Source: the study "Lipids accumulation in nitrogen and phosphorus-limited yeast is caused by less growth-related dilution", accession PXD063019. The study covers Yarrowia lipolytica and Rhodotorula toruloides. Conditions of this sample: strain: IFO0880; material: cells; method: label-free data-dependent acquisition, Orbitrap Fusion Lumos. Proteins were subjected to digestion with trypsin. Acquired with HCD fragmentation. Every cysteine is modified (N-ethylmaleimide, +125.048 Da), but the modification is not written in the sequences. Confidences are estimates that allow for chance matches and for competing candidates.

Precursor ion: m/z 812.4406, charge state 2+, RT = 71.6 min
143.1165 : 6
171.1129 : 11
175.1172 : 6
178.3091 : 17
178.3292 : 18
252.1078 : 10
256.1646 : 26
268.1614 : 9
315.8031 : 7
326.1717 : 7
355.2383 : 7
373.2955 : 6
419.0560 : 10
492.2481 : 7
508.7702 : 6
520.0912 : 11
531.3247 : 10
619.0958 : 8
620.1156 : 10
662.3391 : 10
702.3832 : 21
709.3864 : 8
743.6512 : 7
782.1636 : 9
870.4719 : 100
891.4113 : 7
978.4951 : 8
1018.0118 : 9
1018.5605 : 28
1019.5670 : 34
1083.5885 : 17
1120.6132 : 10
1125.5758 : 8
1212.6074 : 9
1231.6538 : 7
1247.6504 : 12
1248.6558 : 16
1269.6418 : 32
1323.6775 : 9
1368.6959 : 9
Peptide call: AAIVGENVPAPIDVMK [confident]
Formula: C72H122N18O22S | Precursor mass error: -2.2 ppm | Share of listed intensity explained: 53% | Cleavages seen: 9 of 15 | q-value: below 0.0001 | Specificity: one end was not made by the enzyme
Annotation:
  256.1646 b3
  326.1717 int. PID
  355.2383 b4
  492.2481 y4
  702.3832 y6
  870.4719 y8
  1019.5670 b11
  1083.5885 y10
  1212.6074 y11
  1247.6504 b13
  1248.6558 b13 iso1
  1269.6418 y12
  1368.6959 y13